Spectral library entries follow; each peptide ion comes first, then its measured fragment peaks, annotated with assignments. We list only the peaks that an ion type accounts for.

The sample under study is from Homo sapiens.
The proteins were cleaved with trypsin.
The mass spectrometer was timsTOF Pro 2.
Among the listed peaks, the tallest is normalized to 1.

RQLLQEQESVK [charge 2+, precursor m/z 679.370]
1357.732=1.000 p
1025.526=0.030 b(8)
639.387=0.030 b(5)
670.358=0.027 p-H2O^2+
1112.561=0.024 b(9)
896.496=0.023 b(7)
511.332=0.017 b(4)
768.429=0.014 b(6)
1211.625=0.014 b(10)
398.246=0.011 b(3)
Estimated probability: 99%